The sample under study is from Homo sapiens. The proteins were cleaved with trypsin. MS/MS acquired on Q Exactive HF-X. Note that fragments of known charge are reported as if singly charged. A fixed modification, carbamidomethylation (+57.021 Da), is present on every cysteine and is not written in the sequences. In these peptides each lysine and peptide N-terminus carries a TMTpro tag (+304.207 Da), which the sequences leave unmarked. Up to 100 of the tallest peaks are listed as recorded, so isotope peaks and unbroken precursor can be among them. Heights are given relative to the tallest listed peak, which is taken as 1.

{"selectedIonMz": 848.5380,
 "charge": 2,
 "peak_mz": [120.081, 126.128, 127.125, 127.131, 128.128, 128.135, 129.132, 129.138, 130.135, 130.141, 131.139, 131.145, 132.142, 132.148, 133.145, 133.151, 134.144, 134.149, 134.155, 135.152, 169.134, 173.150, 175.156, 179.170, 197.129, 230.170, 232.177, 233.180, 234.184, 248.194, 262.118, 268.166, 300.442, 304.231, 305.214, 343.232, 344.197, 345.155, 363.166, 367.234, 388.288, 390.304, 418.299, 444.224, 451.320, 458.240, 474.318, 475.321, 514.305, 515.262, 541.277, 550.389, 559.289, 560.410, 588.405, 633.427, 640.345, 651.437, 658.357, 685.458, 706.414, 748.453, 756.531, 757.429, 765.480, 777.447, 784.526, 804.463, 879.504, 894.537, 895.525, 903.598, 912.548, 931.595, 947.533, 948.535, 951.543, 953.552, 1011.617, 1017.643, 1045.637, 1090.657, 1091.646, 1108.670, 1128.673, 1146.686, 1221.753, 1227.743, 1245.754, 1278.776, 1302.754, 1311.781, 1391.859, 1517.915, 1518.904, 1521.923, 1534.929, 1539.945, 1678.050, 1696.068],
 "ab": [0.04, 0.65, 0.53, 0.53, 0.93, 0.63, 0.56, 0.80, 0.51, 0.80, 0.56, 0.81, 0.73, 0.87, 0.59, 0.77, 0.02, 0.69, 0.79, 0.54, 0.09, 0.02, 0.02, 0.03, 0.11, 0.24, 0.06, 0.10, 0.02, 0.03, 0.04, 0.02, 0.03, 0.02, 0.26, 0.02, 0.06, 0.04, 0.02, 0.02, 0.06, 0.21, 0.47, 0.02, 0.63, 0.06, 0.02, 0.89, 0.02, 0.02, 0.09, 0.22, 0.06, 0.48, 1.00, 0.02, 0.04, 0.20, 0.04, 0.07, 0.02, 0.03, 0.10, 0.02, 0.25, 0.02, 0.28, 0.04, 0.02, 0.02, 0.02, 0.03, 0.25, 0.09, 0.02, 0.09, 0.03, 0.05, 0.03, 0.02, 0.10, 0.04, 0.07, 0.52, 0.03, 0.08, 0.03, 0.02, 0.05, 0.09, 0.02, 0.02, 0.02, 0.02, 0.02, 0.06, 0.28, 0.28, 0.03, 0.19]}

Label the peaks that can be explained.
120.081 (immonium F), 126.128 (reporter ion), 127.125 (reporter ion), 127.131 (reporter ion), 128.128 (reporter ion), 128.135 (reporter ion), 129.132 (reporter ion), 129.138 (reporter ion), 130.135 (reporter ion), 130.141 (reporter ion), 131.139 (reporter ion), 131.145 (reporter ion), 132.142 (reporter ion), 132.148 (reporter ion), 133.145 (reporter ion), 133.151 (reporter ion), 134.144 (reporter ion), 134.149 (reporter ion), 134.155 (reporter ion), 135.152 (reporter ion), 169.134 (int(PV-CO)), 197.129 (int(PV)), 262.118 (int(FN)), 268.166 (int(GLP)), 305.214 (intact tag), 344.197 (int(PVF)), 345.155 (int(FNT-H2O)), 363.166 (int(FNT)), 367.234 (int(GLPV)), 390.304 (a1), 418.299 (b1), 451.320 (y1), 458.240 (int(PVFN)), 475.321 (b2), 550.389 (y2), 559.289 (int(PVFNT)), 560.410 (a3), 588.405 (b3), 633.427 (y3-H2O), 651.437 (y3), 658.357 (int(PVFNTV)), 685.458 (b4), 748.453 (y4-NH3), 756.531 (a5), 765.480 (y4), 784.526 (b5), 894.537 (y5-H2O), 895.525 (y5-NH3), 903.598 (a6), 912.548 (y5), 931.595 (b6), 1011.617 (y6), 1017.643 (a7), 1045.637 (b7), 1090.657 (y7-H2O), 1091.646 (y7-NH3), 1108.670 (y7), 1128.673 (b8-H2O), 1146.686 (b8), 1221.753 (y8), 1227.743 (b9-H2O), 1245.754 (b9), 1278.776 (y9), 1696.068 (precursor)

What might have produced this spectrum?
LGLPVFNTVK
ID confidence: firm, 99%